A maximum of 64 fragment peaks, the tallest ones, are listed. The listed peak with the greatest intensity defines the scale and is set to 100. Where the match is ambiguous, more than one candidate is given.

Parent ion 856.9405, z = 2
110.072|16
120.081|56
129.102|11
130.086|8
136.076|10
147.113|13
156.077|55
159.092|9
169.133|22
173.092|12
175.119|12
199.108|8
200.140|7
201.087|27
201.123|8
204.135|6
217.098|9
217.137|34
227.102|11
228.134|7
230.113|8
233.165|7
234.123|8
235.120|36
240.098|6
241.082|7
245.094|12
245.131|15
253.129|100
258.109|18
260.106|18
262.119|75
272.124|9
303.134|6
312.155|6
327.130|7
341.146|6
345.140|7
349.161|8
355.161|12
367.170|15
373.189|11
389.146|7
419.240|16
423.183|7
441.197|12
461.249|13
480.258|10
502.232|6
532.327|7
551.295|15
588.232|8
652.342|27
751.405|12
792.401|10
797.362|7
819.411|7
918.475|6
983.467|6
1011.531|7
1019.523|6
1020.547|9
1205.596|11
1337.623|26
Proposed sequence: IMQESLM[Oxidation]LVTALNPH
Conf.: confident, 99%
PTMs: oxidation on M7 | Matched intensity: 40% | Cleavages seen: 11 of 14 | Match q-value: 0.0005 | Precursor neutral mass: 1711.866 Da | Specificity: one end was not made by the enzyme
Fragment assignments: 156.077 is y1, 253.129 is y2, 367.170 is y3, 480.258 is y4, 551.295 is y5, 652.342 is y6, 751.405 is y7, 1011.531 is y9, 245.131 is b2, 373.189 is b3, 502.232 is b4, 235.120 is y2-H2O, 349.161 is y3-H2O, 217.137 is a2, 327.130 is int(QES-H2O), 345.140 is int(QES), 389.146 is int(MQE), 110.072 is immonium H

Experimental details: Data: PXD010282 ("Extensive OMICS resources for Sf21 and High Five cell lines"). The study's record names Spodoptera frugiperda and Trichoplusia ni. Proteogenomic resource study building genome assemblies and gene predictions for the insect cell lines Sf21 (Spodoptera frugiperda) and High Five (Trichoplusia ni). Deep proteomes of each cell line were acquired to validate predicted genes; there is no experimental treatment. Recorded for this sample: strain: Sf21; material: cells; extract: tryptic peptides, high pH reversed-phase prefractionated; method: MaxQuant Andromeda peak list, HCD FTMS. Proteolytic enzyme: trypsin. Fragments with a clear isotope pattern were recalculated as singly charged ions.